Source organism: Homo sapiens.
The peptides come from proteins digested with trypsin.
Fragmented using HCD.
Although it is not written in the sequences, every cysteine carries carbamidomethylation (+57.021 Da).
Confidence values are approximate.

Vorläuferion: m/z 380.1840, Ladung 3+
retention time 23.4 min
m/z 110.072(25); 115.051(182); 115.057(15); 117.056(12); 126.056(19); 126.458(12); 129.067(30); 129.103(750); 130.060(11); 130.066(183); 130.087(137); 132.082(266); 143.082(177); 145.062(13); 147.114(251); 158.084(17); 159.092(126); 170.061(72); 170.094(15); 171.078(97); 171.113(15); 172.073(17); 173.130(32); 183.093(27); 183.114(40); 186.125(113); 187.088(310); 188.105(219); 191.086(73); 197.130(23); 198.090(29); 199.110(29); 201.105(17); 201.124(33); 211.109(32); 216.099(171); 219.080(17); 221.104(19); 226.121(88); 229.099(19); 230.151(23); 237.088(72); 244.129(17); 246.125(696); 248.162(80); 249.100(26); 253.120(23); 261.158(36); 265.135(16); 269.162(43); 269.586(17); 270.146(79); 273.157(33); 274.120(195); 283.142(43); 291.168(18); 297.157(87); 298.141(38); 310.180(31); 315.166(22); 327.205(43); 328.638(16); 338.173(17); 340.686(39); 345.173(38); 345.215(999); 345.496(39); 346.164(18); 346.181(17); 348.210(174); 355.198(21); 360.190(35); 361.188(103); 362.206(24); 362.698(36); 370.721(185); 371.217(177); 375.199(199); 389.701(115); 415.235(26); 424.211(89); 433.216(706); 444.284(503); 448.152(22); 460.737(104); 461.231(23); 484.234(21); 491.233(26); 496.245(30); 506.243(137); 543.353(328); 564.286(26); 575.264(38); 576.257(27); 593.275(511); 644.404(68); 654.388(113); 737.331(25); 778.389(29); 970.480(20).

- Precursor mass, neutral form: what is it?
  1137.530 Da = 3 × (m/z − 1.00728).

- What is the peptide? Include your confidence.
  SWSGKSMGGNK 99%

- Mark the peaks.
  129.103 y1-H2O+
130.087 y1-NH3+
147.114 y1+
159.092 Imm-W
188.105 y4++
244.129 y2-NH3+
246.125 a2+
261.158 y2+
273.157 SGK internal
274.120 b2+
360.190 SGKS internal
361.188 y7++
375.199 y4+
389.701 y8++
424.211 y9-H2O++
433.216 y9++
506.243 y5+
575.264 y6-H2O+
593.275 y6+
778.389 y8+

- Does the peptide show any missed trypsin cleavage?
  1 in total, after K5.